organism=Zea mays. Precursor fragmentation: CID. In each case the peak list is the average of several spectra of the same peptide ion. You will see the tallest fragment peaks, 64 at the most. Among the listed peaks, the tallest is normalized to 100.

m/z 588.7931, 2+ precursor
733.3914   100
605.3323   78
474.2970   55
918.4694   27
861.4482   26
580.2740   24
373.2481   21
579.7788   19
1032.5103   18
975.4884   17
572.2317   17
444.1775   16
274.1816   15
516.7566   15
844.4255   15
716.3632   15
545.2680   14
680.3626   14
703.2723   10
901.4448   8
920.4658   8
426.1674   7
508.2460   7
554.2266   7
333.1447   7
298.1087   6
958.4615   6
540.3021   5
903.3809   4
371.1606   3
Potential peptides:
- SGGGGQQMTVVR	99%
Calculated mass: 1175.5717 Da
Explained intensity: 94%
Order not shown by the fragments: V11-R12
Ion assignments: 274.1816 y2 | 298.1087 b5-H2O | 371.1606 int GGQQ | 373.2481 y3 | 426.1674 b6-H2O | 444.1775 b6 | 474.2970 y4 | 508.2460 y10-NH3++ | 516.7566 y10++ | 545.2680 y11++ | 554.2266 b7-H2O | 572.2317 b7 | 579.7788 p-H2O++ | 580.2740 p-NH3++ | 605.3323 y5 | 703.2723 b8 | 716.3632 y6-NH3 | 733.3914 y6 | 844.4255 y7-NH3 | 861.4482 y7 | 901.4448 y8-NH3 | 903.3809 b10 | 918.4694 y8 | 958.4615 y9-NH3 | 975.4884 y9 | 1032.5103 y10